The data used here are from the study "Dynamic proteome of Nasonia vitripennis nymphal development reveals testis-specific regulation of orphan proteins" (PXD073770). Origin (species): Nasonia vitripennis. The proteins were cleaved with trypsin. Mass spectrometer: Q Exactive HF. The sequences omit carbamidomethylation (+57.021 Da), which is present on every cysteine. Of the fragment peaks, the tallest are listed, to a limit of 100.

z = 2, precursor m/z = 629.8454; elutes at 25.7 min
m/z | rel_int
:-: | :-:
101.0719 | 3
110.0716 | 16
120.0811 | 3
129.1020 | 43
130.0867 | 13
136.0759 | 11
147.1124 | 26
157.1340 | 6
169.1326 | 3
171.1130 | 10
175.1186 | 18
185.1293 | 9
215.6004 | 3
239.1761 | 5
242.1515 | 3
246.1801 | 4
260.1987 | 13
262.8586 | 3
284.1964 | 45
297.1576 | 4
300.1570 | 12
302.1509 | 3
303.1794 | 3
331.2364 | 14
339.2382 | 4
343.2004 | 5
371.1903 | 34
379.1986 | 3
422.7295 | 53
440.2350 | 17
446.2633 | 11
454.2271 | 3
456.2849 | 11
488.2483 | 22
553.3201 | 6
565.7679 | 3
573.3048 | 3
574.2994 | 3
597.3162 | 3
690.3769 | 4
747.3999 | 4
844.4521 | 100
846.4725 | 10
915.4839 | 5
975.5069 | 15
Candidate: IGIMPGHIHQR
Estimated confidence: 99%
Mods: none
Calculated mass: 1257.6764 Da
Precursor mass error: -0.2 ppm
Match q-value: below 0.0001
Protein match: Succinate--CoA ligase [ADP/GDP-forming] subunit alpha, mitochondrial (A0A7M7IVN7)
Protein positions: 168-178
Taxon: Nasonia vitripennis
Neutral mass: 1257.676 Da
Order not fixed by the main ion series: none
Fragment annotation: {"101.0719": "Q immonium", "110.0716": "H immonium", "171.1130": "b2", "175.1186": "y1", "284.1964": "b3", "302.1509": "internal-GIM", "303.1794": "y2", "422.7295": "y7^2+", "440.2350": "y3", "488.2483": "y8^2+", "553.3201": "y4", "573.3048": "y10^2+", "690.3769": "y5", "747.3999": "y6", "844.4521": "y7"}